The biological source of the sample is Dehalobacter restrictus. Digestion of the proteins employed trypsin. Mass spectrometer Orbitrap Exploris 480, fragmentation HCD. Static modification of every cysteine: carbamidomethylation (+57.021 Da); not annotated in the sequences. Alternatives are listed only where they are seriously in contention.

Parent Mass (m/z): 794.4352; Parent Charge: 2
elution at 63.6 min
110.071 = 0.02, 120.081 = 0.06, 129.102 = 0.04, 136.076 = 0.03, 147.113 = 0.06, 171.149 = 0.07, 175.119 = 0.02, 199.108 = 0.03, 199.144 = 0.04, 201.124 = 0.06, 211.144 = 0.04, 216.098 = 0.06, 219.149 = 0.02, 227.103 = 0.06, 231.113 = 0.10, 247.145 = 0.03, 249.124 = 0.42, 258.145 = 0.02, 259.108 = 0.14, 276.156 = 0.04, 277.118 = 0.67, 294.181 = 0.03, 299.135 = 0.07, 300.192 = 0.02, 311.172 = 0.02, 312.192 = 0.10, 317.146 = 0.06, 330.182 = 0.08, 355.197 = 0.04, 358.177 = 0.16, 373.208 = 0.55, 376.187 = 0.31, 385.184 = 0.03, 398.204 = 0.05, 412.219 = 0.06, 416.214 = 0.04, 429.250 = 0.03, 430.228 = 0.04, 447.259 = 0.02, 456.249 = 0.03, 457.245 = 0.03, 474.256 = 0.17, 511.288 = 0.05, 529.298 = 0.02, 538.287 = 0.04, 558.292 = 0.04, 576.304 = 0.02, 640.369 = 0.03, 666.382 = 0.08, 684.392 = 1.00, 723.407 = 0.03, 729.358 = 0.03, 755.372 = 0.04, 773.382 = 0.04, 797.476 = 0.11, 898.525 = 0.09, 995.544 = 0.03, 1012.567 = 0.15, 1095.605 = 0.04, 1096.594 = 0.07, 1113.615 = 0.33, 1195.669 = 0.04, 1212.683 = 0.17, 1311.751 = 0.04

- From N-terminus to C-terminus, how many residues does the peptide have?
  14 residues in total.

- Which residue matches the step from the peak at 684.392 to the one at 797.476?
  It works out to 113.084, which fits leucine or isoleucine (L/I) (residue mass 113.084).

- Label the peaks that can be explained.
  * 147.113 = y1 +K
* 276.156 = y2 +E
* 373.208 = y3 +P
* 474.256 = y4 +T
* 684.392 = y6 +PL
* 797.476 = y7 +I
* 898.525 = y8 +T
* 1012.567 = y9 +N
* 1113.615 = y10 +T
* 1212.683 = y11 +V
* 1311.751 = y12 +V
* 277.118 = b2 +EF
* 376.187 = b3 +V
* 576.304 = b5 +VT
* 129.102 = y1-H2O
* 258.145 = y2-H2O
* 355.197 = y3-H2O
* 456.249 = y4-H2O
* 666.382 = y6-H2O
* 995.544 = y9-NH3
* 1095.605 = y10-H2O
* 259.108 = b2-H2O
* 358.177 = b3-H2O
* 457.245 = b4-H2O
* 558.292 = b5-H2O
* 773.382 = b7-H2O
* 1096.594 = b10-H2O
* 249.124 = a2
* 171.149 = internal VV-CO
* 199.108 = internal TP
* 199.144 = internal VV
* 201.124 = internal VT
* 211.144 = internal IP
* 216.098 = internal TN
* 219.149 = internal FV-CO
* 227.103 = internal PE
* 247.145 = internal FV
* 294.181 = internal TIP-H2O
* 299.135 = internal TNT-H2O
* 300.192 = internal VVT
* 312.192 = internal TIP
* 317.146 = internal TNT
* 416.214 = internal VTNT
* 430.228 = internal TNTI
* 447.259 = internal FVVT
* 538.287 = internal PLTPE
* 120.081 = Imm-F

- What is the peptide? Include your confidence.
  EFVVTNTIPLTPEK
Probability: 99%

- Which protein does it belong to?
  Ribose-phosphate pyrophosphokinase (prs, A0A857DGK9), residues 268 to 281.

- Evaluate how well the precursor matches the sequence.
  The calculated m/z is 794.4351, so the error is +0.2 ppm.

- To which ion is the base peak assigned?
  It is y6 at m/z 684.392: the last 6 residues (PLTPEK), charge 1+.

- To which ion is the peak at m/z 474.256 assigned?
  The ion y4 gives the peak at m/z 474.256; it corresponds to the last 4 residues (TPEK), charge 1+.